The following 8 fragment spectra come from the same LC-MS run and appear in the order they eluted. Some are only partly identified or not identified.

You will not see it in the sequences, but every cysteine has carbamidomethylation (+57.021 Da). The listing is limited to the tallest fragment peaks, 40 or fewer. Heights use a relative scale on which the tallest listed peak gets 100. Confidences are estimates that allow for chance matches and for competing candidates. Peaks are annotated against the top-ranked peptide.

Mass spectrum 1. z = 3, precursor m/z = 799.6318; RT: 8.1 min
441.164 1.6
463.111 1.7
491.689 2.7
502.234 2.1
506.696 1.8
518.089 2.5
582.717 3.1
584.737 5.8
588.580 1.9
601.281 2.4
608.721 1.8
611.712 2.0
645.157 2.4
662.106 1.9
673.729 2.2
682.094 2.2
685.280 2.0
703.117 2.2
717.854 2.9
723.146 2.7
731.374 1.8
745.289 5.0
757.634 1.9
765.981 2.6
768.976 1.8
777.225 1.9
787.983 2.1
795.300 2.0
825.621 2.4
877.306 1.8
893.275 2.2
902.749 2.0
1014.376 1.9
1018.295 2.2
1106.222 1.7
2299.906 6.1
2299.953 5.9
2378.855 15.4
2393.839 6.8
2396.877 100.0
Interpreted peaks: y9++ at 502.23, precursor at 2396.88
Possible identities:
1. ENQS(ph)EGKGSDS(ph)DSEGDNPEKK: very low, 20%
2. ENQS(ph)EGKGS(ph)DSDSEGDNPEKK: very low, 20%
3. ENQSEGKGS(ph)DS(ph)DSEGDNPEKK: very low, 10%
4. ENQS(ph)EGKGSDSDS(ph)EGDNPEKK: very low, 5%
Same sequence; the site is what is uncertain.

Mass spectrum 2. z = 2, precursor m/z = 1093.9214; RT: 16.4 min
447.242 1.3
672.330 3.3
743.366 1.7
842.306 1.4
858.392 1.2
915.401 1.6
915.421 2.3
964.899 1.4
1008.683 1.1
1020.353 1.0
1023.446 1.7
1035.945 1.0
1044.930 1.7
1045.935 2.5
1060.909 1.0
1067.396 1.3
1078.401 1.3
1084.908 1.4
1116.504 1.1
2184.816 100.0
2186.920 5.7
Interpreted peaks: y7 at 672.33, y8 at 743.37, y17-NH3++ at 842.31, y9 at 858.39, y10 at 915.42, precursor-H3PO4++ at 1044.93, precursor-H2O++ at 1084.91
Possible identities:
1. NSVEGDSTS(ph)DAEGDAGPAGQDK: very low, 20%
2. NSVEGDS(ph)TSDAEGDAGPAGQDK: very low, 20%
3. NS(ph)VEGDSTSDAEGDAGPAGQDK: very low, 10%
4. NSVEGDST(ph)SDAEGDAGPAGQDK: very low, 10%
Same sequence; the site is what is uncertain.

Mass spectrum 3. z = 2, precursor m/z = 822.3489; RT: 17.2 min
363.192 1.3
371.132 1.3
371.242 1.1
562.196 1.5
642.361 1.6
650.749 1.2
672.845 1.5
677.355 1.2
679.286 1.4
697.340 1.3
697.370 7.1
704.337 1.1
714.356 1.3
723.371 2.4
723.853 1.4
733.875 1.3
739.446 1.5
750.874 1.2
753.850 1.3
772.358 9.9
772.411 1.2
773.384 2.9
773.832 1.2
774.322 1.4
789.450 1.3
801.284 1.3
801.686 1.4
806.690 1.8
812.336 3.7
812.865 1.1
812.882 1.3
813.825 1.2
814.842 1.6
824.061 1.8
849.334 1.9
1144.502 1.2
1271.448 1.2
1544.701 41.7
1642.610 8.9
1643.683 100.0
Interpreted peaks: b6-H2O at 562.20, y6 at 697.37, precursor-NH3++ at 813.83, b9-H3PO4 at 849.33, precursor at 1643.68
Possible identities:
1. GCTSSSSLS(ph)PPRGDR: low, 40%
2. GCTS(ph)SSSLSPPRGDR: very low, 5%
Same sequence; the site is what is uncertain.

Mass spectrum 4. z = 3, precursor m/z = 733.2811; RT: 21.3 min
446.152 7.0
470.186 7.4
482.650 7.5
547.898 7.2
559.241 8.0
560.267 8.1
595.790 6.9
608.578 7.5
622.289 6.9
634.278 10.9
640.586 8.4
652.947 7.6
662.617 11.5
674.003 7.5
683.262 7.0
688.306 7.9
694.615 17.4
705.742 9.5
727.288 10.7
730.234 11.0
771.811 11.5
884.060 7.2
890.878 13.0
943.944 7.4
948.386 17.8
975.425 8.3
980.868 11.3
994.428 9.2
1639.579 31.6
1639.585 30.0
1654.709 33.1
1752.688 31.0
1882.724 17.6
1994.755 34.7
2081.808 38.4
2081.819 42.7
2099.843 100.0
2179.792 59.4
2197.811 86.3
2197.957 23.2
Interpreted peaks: b4 at 446.15, b5 at 559.24, y10++ at 560.27, y11++ at 595.79, precursor-H2O+++ at 727.29, y14 at 1639.59, y15-H3PO4 at 1654.71, y15 at 1752.69
Possible identities:
1. DSNELS(ph)DS(ph)AGEEDSADLKR: low, 55%

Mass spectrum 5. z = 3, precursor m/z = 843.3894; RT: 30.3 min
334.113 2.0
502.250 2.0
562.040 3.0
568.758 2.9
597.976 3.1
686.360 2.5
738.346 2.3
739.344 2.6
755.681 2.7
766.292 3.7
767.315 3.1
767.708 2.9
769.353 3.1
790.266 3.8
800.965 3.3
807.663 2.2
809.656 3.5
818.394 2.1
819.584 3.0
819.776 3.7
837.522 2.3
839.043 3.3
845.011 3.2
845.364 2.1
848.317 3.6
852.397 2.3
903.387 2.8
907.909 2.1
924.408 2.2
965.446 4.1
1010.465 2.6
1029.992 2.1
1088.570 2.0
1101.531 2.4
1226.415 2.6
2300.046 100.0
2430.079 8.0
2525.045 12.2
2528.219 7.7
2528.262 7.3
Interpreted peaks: y17++ at 965.45, y21-H3PO4++ at 1101.53, y21 at 2300.05
Possible identities:
1. VEPADSVESSPPSITHS(ph)PQNELK: low, 40%
2. VEPADSVESS(ph)PPSITHSPQNELK: very low, 10%
Same sequence; the site is what is uncertain.

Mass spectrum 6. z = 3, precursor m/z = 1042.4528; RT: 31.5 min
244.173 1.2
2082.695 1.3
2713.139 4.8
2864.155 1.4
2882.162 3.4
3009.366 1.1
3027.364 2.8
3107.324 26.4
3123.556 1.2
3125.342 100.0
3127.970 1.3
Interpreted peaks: y24 at 2713.14, b26-H2O at 2864.16, b26 at 2882.16, precursor at 3125.34
Possible identities:
1. EPSVPASCAVSATYERS(ph)PS(ph)PAHLPDDPK: very low, 15%
2. EPSVPASCAVSATY(ph)ERS(ph)PSPAHLPDDPK: very low, 5%
3. EPSVPASCAVSATY(ph)ERSPS(ph)PAHLPDDPK: very low, 5%
Same sequence; the site is what is uncertain.

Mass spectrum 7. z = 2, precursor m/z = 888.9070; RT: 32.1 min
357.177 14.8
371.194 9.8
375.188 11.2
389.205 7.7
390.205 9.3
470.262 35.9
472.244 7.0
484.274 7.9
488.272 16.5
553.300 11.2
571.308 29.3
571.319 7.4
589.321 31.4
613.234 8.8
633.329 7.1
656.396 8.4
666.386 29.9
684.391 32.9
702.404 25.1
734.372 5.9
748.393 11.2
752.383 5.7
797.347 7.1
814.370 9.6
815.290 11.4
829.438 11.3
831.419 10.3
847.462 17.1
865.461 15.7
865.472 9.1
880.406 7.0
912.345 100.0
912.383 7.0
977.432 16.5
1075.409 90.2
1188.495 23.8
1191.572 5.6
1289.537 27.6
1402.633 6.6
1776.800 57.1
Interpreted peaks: b4-H2O at 357.18, b4 at 375.19, internal TSSI at 389.21, b5-H2O at 470.26, b5 at 488.27, b6-H2O at 571.31, b6 at 589.32, y5 at 613.23, b7-H2O at 684.39, b7 at 702.40, y8-H3PO4 at 814.37, y7 at 815.29, b8-H2O at 847.46, b8 at 865.46, y8 at 912.35, y9-H3PO4 at 977.43, y9 at 1075.41, y10 at 1188.50, y11-H3PO4 at 1191.57, y11 at 1289.54, y12 at 1402.63, precursor at 1776.80
Possible identities:
1. VTSSITIYPSDSSS(ph)PR: low, 55%
2. VTSSITIYPSDS(ph)SSPR: very low, 15%
3. VTSSITIYPSDSS(ph)SPR: very low, 15%
Same sequence; the site is what is uncertain.

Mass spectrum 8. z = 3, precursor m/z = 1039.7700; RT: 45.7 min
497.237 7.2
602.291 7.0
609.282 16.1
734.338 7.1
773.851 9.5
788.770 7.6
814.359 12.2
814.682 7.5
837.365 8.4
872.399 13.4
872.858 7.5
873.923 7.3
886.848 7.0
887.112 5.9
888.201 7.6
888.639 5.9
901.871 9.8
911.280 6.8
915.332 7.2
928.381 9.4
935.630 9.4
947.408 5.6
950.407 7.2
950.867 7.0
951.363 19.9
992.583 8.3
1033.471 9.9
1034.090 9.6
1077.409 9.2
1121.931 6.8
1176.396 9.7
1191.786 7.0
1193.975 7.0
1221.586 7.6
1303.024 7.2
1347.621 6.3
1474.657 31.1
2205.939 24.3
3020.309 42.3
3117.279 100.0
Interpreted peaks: b6-H2O at 497.24, y11++ at 609.28, b9-H3PO4 at 814.36, y16++ at 872.40, y9 at 1033.47, precursor-NH3+++ at 1034.09, y21++ at 1193.98, y13 at 1474.66, y20 at 2205.94, precursor at 3117.28
Possible identities:
1. AIGSGESET(ph)PPST(ph)PTAQEPSSSGGFEFFR: very low, 25%
2. AIGSGESET(ph)PPS(ph)TPTAQEPSSSGGFEFFR: very low, 15%
3. AIGS(ph)GESETPPST(ph)PTAQEPSSSGGFEFFR: very low, 5%
4. AIGSGES(ph)ETPPST(ph)PTAQEPSSSGGFEFFR: very low, 5%
Same sequence; the site is what is uncertain.

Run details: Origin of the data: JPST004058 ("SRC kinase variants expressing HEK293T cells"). Material from Homo sapiens was analysed. Conditions of this sample: strain: HEK293T; material: cell lysate; extract: TiO2 phosphopeptide enrichment; genotype: GFP only (control). The proteins were cleaved with trypsin.